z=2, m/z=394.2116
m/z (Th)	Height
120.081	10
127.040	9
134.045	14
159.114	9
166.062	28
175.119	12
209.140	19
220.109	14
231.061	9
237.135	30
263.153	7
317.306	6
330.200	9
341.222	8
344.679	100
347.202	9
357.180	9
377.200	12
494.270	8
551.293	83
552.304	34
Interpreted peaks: 344.679: y6++; 551.293: y5; 237.135: b2; 209.140: a2; 175.119: y1; 120.081: immonium F; 347.202: y3; 494.270: y4
Leading candidate: VHGFATR 0.99
Modifications: none
Chemical formula: C35H54N12O9
Error: -6.4 ppm
Backbone bonds with an ion: 5 of 6
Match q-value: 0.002
Measured neutral mass: 786.409 Da
Peptide ends: one end was not made by the enzyme
Stretches of unproven order: A5-T6

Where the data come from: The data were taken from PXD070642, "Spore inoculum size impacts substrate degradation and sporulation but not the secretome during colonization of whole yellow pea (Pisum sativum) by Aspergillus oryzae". Species listed for the study: Lathyrus oleraceus and Aspergillus oryzae RIB40. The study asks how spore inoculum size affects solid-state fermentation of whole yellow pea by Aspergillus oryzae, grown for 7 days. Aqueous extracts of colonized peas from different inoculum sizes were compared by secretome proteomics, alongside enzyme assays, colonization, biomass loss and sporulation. Experimental condition: material: aqueous extract of colonized pea; time: 7 days; medium: whole yellow pea (solid-state fermentation). Digestion was done with trypsin. The instrument used was Orbitrap Exploris 480.